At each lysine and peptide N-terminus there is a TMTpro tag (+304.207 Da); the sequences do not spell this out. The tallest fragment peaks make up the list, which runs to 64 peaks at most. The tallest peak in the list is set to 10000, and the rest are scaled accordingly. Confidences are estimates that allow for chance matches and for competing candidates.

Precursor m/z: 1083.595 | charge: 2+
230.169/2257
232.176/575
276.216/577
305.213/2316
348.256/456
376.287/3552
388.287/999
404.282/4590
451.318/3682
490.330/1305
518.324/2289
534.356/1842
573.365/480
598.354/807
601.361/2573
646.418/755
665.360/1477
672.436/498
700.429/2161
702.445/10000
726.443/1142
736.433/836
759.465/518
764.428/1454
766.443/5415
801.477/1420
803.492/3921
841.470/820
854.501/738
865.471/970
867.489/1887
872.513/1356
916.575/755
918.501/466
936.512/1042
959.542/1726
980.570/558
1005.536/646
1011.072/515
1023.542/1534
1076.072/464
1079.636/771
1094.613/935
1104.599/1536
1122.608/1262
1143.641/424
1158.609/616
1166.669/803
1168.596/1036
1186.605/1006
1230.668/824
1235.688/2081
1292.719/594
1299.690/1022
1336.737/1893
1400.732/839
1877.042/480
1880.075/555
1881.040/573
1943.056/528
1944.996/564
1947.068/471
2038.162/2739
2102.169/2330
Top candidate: VNM[Oxidation]VTASYITPAM[Oxidation]K, probability 0.99
Formula: C83[13C]14H162N18[15N]4O28S2 | Bonds covered: 12 of 13 | Protein: Alpha-aminoadipic semialdehyde synthase, mitochondrial (Aass, Q99K67) | Location: 571-584 | Protein's organism: Mus musculus | Measured neutral mass: 2165.175 Da | Residues whose order the peaks leave open: P11-A12
Ion assignments: {"305.213": "cleaved tag", "376.287": "a1", "404.282": "b1", "451.318": "y1", "490.330": "a2", "518.324": "b2", "534.356": "y2-CH4SO", "598.354": "y2", "601.361": "b3-CH4SO", "665.360": "b3", "700.429": "b4-CH4SO", "702.445": "y4-CH4SO", "736.433": "a4", "764.428": "b4", "766.443": "y4", "801.477": "b5-CH4SO", "803.492": "y5-CH4SO", "865.471": "b5", "867.489": "y5", "872.513": "b6-CH4SO", "916.575": "y6-CH4SO", "918.501": "b6-H2O", "936.512": "b6", "959.542": "b7-CH4SO", "980.570": "y6", "1005.536": "b7-H2O", "1023.542": "b7", "1079.636": "y7-CH4SO", "1122.608": "b8-CH4SO", "1143.641": "y7", "1158.609": "a8", "1166.669": "y8-CH4SO", "1168.596": "b8-H2O", "1186.605": "b8", "1230.668": "y8", "1235.688": "b9-CH4SO", "1299.690": "b9", "1336.737": "b10-CH4SO", "1400.732": "b10"}

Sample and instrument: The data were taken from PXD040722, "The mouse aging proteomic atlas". The origin of the sample is Mus musculus. Conditions of this sample: strain: C57BL/6J; genotype: wild type; mixed in run: ages 6, 15, 24 and 30 months. enzyme=trypsin. Instrument = Orbitrap Fusion Lumos.